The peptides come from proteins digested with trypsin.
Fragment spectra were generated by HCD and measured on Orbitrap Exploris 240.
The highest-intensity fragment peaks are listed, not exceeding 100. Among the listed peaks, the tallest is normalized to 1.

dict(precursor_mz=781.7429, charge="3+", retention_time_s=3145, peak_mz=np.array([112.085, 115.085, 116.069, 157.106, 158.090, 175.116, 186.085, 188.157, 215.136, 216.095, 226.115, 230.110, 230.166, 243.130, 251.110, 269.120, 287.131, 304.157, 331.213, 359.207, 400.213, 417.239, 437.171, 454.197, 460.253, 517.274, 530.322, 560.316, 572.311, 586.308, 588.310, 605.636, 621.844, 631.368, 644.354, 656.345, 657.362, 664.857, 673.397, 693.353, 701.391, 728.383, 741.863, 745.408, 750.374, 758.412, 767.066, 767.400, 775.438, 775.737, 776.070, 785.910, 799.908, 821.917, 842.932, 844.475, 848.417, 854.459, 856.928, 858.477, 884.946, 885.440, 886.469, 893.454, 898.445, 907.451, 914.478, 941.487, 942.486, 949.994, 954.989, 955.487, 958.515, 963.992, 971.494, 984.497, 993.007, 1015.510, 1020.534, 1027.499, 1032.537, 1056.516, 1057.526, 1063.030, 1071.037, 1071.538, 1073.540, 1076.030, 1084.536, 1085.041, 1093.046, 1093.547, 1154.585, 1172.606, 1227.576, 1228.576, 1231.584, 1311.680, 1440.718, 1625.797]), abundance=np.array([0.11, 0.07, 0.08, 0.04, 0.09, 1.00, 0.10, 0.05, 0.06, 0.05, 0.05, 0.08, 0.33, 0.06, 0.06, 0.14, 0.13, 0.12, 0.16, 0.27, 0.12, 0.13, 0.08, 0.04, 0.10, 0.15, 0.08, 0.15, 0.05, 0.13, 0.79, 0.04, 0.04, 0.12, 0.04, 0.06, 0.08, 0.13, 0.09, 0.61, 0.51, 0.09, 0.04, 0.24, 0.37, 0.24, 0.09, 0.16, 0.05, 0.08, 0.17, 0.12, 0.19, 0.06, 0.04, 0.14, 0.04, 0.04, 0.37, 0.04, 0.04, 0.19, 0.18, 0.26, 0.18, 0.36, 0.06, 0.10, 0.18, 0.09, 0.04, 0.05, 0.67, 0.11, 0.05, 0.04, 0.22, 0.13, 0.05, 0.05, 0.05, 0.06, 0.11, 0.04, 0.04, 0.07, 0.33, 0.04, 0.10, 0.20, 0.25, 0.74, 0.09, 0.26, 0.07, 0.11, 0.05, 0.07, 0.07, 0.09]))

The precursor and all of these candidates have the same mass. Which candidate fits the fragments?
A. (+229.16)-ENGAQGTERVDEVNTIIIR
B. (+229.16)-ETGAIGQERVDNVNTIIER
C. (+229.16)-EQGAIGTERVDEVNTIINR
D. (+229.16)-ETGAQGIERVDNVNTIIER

B, which is (+229.16)-ETGAIGQERVDNVNTIIER.

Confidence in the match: 99%
Ion assignments:
mz,ion
112.085,Imm-R-NH3
157.106,y1-H2O+
158.090,y1-NH3+
175.116,y1+
186.085,internal-GQ
215.136,internal-TI
216.095,internal-NT
230.110,internal-TGA
230.166,intact tag
243.130,internal-IE
287.131,y2-NH3+
304.157,y2+
331.213,a1+
359.207,b1+
400.213,y3-NH3+
417.239,y3+
460.253,b2+
517.274,b3+
530.322,y4+
560.316,a4+
586.308,b9++
588.310,b4+
631.368,y5+
656.345,y11-NH3++
664.857,y11++
673.397,a5+
693.353,b11++
701.391,b5+
728.383,y6-NH3+
741.863,b12-NH3++
745.408,y6+
750.374,b12++
758.412,b6+
775.737,prec-H2O+++
776.070,prec-NH3+++
799.908,b13++
821.917,y14++
844.475,y7+
848.417,b14-NH3++
856.928,b14++
858.477,a7+
886.469,b7+
898.445,b15-H2O++
907.451,b15++
941.487,y8-NH3+
942.486,y17++
954.989,b16-H2O++
955.487,b16-NH3++
958.515,y8+
963.992,b16++
984.497,y18-NH3++
993.007,y18++
1015.510,b8+
1020.534,b17++
1056.516,y9-NH3+
1073.540,y9+
1154.585,b9-NH3+
1172.606,y10+
1311.680,y11-NH3+
1440.718,y12-NH3+
1625.797,y14-NH3+